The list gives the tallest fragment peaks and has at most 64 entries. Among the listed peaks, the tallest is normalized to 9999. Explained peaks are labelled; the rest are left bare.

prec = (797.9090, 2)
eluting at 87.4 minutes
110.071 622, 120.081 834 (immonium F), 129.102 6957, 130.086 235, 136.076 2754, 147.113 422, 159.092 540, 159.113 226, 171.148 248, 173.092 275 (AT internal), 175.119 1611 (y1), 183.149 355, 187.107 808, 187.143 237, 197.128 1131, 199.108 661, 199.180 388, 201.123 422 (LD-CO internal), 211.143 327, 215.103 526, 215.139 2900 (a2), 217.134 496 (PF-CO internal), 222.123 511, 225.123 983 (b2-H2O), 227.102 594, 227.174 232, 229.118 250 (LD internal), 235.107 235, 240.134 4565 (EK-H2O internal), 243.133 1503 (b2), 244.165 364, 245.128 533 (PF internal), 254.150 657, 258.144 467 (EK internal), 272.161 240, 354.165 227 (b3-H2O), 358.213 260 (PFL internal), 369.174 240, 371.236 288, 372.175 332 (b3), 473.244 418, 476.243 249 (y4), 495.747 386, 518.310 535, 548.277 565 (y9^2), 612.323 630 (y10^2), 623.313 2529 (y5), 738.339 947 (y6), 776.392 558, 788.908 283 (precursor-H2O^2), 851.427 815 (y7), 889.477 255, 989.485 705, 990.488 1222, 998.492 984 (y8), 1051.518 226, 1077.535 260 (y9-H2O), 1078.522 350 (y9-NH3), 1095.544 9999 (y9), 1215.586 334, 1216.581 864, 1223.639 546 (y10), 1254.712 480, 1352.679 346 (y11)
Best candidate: ELEKPFLDFATER
Est. probability: 99%
Runners-up: none close
PTMs: none
Chemical formula: C73H111N17O23
Monoisotopic mass: 1593.8039 Da
Backbone bonds with an ion: 9 of 12

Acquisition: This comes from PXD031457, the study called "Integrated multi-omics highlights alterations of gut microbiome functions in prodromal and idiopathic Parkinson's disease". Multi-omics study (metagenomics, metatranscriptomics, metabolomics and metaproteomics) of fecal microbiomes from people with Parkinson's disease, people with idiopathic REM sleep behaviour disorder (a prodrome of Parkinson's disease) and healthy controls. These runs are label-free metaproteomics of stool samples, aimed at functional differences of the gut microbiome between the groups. Sample details: organism: human gut metagenome; material: feces. The peptides result from digestion with trypsin. Spectra from Q Exactive HF.